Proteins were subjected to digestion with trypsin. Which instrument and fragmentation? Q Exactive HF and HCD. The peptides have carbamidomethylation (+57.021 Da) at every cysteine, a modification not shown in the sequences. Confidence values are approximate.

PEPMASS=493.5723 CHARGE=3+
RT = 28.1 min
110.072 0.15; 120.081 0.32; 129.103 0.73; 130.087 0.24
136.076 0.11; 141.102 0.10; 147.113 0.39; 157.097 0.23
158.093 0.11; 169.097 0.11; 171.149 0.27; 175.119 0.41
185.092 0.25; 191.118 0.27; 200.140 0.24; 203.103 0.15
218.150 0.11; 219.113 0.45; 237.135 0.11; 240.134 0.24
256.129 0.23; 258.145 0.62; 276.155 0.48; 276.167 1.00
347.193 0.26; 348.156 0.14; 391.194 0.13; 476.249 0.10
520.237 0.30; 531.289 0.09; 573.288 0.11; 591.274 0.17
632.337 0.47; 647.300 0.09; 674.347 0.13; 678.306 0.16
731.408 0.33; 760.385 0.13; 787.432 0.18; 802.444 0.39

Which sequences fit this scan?
TEKVDLDSAEDTR
Confidence: 99%

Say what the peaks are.
158.093 [y1-NH3]; 175.119 [y1]; 203.103 [a2]; 276.167 [y2]; 391.194 [y3]; 520.237 [y4]; 573.288 [b5]; 591.274 [y5]; 678.306 [y6]

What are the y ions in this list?
y1, y2, y3, y4, y5 and y6.

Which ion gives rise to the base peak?
Peak m/z 276.167 -> y2: the last 2 residues (TR), charge 1+.

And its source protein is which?
DENN domain-containing protein 4C (Dennd4c, A6H8H2), residues 660 to 672.

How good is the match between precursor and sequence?
Referenced to the computed m/z of 493.5705, the error is +3.7 ppm.